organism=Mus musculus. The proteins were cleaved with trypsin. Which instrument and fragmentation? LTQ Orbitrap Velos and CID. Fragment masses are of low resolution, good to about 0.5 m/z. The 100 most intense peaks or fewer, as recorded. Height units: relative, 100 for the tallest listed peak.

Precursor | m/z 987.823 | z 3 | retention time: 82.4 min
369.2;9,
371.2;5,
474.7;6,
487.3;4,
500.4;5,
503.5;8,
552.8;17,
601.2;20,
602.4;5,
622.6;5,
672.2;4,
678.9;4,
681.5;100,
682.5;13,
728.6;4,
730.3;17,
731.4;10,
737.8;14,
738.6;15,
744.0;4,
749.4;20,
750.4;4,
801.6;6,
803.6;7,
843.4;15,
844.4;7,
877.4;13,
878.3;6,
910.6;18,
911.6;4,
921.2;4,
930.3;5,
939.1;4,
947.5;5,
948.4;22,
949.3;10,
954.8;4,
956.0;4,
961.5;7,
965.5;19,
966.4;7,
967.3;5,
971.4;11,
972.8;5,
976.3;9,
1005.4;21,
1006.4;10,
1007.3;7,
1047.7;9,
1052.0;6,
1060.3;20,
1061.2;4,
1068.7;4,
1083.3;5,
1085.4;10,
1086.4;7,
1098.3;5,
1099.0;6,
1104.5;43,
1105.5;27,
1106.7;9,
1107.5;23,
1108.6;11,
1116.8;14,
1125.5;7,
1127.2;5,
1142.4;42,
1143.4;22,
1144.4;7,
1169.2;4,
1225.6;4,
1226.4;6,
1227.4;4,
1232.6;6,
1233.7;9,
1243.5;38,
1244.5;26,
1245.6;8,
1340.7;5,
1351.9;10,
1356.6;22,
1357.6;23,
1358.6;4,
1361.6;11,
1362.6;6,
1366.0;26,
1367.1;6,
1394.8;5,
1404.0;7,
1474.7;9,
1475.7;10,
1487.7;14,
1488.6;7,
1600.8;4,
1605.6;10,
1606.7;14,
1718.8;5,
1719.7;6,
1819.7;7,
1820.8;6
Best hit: (+229.16)-EGAFDGAAGVQELMLTGNQLETMHGR
Reliability: high
PTMs: a TMT 6/10/11-plex tag on the N-terminus | Formula: C122[13C]4H202N35[15N]O42S2 | Monoisotopic mass: 2960.4323 Da | Matched intensity: 68% | Bonds covered: 20 of 25 | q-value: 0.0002 | Source protein: Slit homolog 3 protein (Slit3, Q9WVB4) | Organism: Mus musculus | Precursor neutral mass: 2960.447 Da | Order taken from the database: E1-A3, F4-D5, G6-A7, G25-R26
Annotation: 369.2 y3, 487.3 b3, 500.4 y4, 503.5 b9^2, 552.8 b10^2, 601.2 y5, 678.9 y12^2, 681.5 b12^2, 730.3 y6, 731.4 y6 13C, 737.8 b13^2, 749.4 b5, 750.4 b5 13C, 843.4 y7, 844.4 y7 13C, 877.4 b7, 878.3 b7 13C, 910.6 b16^2, 939.1 b17^2, 948.4 b8, 949.3 b8 13C, 971.4 y8, 1005.4 b9, 1006.4 b9 13C, 1060.3 b19^2, 1085.4 y9, 1104.5 b10, 1105.5 b10 13C, 1107.5 y21^2 or b20-H2O^2, 1116.8 b20^2, 1125.5 y10-NH3, 1142.4 y10, 1143.4 y10 13C, 1225.6 y11-H2O, 1232.6 b11, 1243.5 y11, 1244.5 y11 13C, 1356.6 y12, 1361.6 b12, 1362.6 b12 13C, 1366.0 b24^2, 1474.7 b13, 1487.7 y13, 1488.6 y13 13C, 1600.8 y14, 1605.6 b14, 1718.8 b15, 1719.7 b15 13C